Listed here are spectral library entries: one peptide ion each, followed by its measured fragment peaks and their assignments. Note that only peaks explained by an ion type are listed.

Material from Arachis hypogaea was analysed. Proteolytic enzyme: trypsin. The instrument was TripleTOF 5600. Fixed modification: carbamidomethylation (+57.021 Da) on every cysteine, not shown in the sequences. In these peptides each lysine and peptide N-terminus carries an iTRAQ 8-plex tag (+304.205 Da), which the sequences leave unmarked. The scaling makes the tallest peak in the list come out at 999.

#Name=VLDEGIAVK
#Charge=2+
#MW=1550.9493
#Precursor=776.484
1. 305.211=51 intact tag
2. 376.278=13 a1
3. 404.276=99 b1
4. 451.309=96 y1
5. 489.365=12 a2
6. 517.370=30 b2
7. 550.380=41 y2
8. 621.425=31 y3
9. 632.381=69 b3
10. 734.500=20 y4
11. 761.421=30 b4
12. 791.509=35 y5
13. 818.446=45 b5
14. 920.571=36 y6
15. 931.544=29 b6
16. 1002.595=28 b7
17. 1035.575=14 y7
18. 1101.627=30 b8
19. 1148.665=52 y8
20. 1551.945=999 precursor
How sure: 0.99